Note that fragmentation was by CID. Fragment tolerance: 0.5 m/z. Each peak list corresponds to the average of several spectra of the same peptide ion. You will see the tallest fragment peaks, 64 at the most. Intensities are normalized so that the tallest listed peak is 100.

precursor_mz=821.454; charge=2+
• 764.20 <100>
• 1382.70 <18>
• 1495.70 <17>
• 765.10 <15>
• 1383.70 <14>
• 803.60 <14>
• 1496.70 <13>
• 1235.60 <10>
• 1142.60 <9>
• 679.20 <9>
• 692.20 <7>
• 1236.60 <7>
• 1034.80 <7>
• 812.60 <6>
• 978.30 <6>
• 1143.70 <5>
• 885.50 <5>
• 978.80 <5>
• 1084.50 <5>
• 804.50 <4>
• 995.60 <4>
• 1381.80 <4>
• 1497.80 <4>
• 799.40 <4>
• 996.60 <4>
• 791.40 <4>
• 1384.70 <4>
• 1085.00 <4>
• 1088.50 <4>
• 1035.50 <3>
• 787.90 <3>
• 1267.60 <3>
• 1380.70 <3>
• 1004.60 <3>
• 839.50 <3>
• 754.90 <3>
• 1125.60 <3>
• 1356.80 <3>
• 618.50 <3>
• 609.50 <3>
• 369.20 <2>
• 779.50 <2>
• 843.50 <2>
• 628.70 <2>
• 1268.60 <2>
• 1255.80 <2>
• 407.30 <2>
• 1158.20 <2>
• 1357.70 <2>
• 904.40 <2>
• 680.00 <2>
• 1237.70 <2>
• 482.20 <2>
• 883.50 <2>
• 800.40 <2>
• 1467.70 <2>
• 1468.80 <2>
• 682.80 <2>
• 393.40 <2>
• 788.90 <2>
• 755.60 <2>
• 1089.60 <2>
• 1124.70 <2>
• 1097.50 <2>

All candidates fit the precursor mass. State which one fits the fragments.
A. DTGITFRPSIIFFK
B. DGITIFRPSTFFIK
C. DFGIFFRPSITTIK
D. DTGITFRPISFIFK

Candidate B.

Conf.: secure
Interpreted peaks: b4-H2O (369.20) | y3 (407.30) | b5-H2O (482.20) | y11++ (679.20) | y13++ (764.20) | b7 (803.60) | b7 13C (804.50) | prec-H2O++ (812.60) | y7 (839.50) | y8 (995.60) | b10 (1088.50) | b10 13C (1089.60) | y9-NH3 (1125.60) | y9 (1142.60) | y9 13C (1143.70) | b11 (1235.60) | b11 13C (1236.60) | y10 (1255.80) | y11 (1356.80) | y11 13C (1357.70) | b12 (1382.70) | b12 13C (1383.70) | b13 (1495.70) | b13 13C (1496.70)